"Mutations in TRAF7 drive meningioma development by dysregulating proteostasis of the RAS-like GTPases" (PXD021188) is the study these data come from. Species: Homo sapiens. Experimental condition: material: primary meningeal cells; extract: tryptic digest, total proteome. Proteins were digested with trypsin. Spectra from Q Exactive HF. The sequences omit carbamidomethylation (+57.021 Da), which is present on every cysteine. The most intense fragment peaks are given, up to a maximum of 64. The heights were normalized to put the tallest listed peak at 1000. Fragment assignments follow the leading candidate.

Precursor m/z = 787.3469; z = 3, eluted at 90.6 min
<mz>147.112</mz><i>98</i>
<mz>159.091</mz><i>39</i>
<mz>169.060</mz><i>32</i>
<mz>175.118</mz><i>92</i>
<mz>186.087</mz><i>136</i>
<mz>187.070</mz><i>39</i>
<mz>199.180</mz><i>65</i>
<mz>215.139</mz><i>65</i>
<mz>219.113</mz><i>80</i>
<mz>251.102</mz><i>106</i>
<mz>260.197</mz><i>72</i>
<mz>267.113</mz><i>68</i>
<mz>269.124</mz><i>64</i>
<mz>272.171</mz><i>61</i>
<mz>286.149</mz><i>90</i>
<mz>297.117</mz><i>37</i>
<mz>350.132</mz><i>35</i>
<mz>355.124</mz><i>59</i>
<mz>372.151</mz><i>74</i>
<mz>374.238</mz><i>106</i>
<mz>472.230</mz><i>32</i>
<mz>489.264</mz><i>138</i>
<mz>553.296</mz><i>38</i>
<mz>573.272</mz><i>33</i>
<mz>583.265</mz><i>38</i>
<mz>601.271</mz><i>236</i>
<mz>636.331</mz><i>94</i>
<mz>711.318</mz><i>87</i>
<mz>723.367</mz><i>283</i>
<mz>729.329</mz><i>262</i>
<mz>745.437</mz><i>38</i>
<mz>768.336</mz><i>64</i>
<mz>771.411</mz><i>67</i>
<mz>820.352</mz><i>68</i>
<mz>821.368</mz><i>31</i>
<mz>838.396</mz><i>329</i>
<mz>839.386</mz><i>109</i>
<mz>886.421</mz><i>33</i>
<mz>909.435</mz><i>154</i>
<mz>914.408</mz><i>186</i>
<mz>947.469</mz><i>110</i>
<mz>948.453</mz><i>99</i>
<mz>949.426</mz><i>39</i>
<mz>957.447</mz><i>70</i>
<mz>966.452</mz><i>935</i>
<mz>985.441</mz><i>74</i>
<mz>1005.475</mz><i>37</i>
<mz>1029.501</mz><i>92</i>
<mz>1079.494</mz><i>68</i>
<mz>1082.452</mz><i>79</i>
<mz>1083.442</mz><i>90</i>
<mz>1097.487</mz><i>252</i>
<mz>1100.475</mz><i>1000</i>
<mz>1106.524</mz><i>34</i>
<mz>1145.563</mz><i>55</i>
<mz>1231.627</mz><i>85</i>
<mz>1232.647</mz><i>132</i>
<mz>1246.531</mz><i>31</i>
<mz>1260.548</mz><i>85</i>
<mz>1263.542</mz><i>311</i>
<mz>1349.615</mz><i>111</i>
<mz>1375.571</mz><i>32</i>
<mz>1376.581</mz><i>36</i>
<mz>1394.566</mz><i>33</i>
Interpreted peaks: 147.112 y1 +K | 260.197 y2 +I | 374.238 y3 +N | 489.264 y4 +D | 636.331 y5 +F | 723.367 y6 +S | 838.396 y7 +D | 909.435 y8 +A | 966.452 y9 +G | 1097.487 y10 +M | 1260.548 y11 +Y | 1375.571 y12 +D | 286.149 b2 +ER | 472.230 b3 +W | 601.271 b4 +E | 729.329 b5 +Q | 914.408 b7 +GQ | 985.441 b8 +A | 1100.475 b9 +D | 1263.542 b10 +Y | 1394.566 b11 +M | 821.368 y7-NH3 | 948.453 y9-H2O | 949.426 y9-NH3 | 1079.494 y10-H2O | 269.124 b2-NH3 | 583.265 b4-H2O | 711.318 b5-H2O | 768.336 b6-H2O | 1082.452 b9-H2O | 1083.442 b9-NH3 | 1246.531 b10-NH3 | 1376.581 b11-H2O | 573.272 a4 | 957.447 a8 | 186.087 internal QG | 187.070 internal AD | 350.132 internal ADY | 372.151 internal GQAD | 159.091 imm W
Top hit: ERWEQGQADYMGADSFDNIK
Estimated probability: 99%
Calculated mass: 2359.0175 Da
Explained intensity: 78%
Source protein: Glycogenin-1 (GYG1, P46976)
Location: 323-342
Order not fixed by the main ion series: E1-R2, G6-Q7